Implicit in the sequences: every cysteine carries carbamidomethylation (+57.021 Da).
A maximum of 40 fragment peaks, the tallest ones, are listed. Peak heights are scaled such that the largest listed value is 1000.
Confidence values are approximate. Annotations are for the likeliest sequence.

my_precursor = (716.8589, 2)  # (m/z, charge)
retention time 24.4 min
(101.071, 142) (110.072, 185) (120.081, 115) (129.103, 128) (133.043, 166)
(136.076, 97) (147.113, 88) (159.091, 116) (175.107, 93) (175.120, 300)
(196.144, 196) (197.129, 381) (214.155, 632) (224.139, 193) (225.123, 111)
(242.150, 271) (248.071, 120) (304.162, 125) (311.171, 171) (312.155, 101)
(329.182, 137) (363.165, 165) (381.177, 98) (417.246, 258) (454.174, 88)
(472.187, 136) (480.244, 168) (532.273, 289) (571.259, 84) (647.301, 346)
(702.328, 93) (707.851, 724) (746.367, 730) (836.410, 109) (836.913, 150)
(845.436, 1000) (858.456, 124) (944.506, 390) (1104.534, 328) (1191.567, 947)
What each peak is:
175.120	y1+
304.162	y2+
417.246	y3+
532.273	y4+
647.301	y5+
746.367	y6+
845.436	y7+
944.506	y8+
1104.534	y9+
1191.567	y10+
242.150	b2+
329.182	b3+
224.139	b2-H2O+
225.123	b2-NH3+
311.171	b3-H2O+
312.155	b3-NH3+
472.187	b4-NH3+
571.259	b5-NH3+
101.071	a1+
214.155	a2+
707.851	p-H2O++
248.071	int(SC)
133.043	imm(C(cam))
Putative IDs:
#1 QLSCVVVDDIER, 0.99
Formula: C59H101N17O22S | Explained intensity: 76% | Bond coverage: 10 of 11 | Protein's organism: Homo sapiens | Neutral mass: 1431.703 Da | Order not fixed by the main ion series: Q1-L2

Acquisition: The sample was prepared from Homo sapiens. Sample conditions: run type: fraction series; strain: Hep3B; material: cells; health: hepatocellular carcinoma; method: Q Exactive, data-dependent LC-MS/MS; fraction: fraction 21. Ion dissociation was performed by HCD.